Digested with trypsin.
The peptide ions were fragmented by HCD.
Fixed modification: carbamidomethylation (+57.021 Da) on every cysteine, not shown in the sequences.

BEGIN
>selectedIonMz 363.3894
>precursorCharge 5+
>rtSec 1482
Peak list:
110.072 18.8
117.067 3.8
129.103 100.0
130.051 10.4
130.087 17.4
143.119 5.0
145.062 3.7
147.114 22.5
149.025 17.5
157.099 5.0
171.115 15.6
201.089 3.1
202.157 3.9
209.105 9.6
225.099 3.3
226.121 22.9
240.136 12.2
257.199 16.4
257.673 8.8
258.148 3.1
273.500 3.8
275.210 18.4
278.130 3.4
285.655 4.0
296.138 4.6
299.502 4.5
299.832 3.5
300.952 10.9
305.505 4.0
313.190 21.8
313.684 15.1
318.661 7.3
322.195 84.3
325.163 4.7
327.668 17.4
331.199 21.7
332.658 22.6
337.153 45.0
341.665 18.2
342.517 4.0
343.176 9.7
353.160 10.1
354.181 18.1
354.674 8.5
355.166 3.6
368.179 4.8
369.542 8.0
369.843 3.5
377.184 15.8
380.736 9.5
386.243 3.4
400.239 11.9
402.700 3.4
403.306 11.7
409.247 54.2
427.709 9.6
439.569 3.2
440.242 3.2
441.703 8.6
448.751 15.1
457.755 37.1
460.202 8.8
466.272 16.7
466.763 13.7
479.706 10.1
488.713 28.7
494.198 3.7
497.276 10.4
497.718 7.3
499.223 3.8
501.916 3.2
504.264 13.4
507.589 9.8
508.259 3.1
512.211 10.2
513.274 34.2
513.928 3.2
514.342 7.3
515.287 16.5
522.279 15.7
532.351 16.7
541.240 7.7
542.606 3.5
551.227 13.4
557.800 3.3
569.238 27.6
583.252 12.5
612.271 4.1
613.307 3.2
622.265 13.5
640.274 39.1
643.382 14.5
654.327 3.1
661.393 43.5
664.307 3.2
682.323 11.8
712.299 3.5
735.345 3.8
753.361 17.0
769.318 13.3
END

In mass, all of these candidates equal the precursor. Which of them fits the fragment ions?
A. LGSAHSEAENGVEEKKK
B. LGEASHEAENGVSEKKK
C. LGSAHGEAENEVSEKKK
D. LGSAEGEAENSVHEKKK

Selected: A, LGSAHSEAENGVEEKKK. Match counts for b and y ions: 17 for A, 6 for B, 7 for C and 7 for D.

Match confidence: near certain
Ion assignments: 129.103 [y_1-H2O], 322.195 [y_5-H2O²⁺], 409.247 [y_7²⁺], 661.393 [y_5], 457.755 [y_8-NH3²⁺], 332.658 [b_7-H2O²⁺], 147.114 [y_1], 331.199 [y_5²⁺], 110.072 [imm(H)], 275.210 [y_2], 341.665 [b_7²⁺], 130.087 [y_1-NH3], 753.361 [b_8], 466.272 [y_8²⁺], 532.351 [y_4], 515.287 [EEKK internal], 257.199 [y_2-H2O], 377.184 [b_8²⁺], 522.279 [y_9-NH3²⁺], 171.115 [b_2], 643.382 [y_5-H2O], 240.136 [b_3-H2O], 400.239 [y_7-H2O²⁺], 682.323 [b_7], 403.306 [y_3], 353.160 [GSAH internal], 209.105 [AH internal], 380.736 [y_6²⁺], 257.673 [y_4-H2O²⁺], 441.703 [b_9²⁺], 514.342 [y_4-H2O], 157.099 [GV internal], 143.119 [a_2], 368.179 [b_8-H2O²⁺], 296.138 [SAH internal], 202.157 [y_3²⁺], 735.345 [b_8-H2O], 117.067 [GS-CO internal], 145.062 [GS internal], 386.243 [EKK internal], 557.800 [y_10-NH3²⁺], 225.099 [HS internal], 664.307 [b_7-H2O], 258.148 [b_3], 201.089 [EA internal], 654.327 [a_7]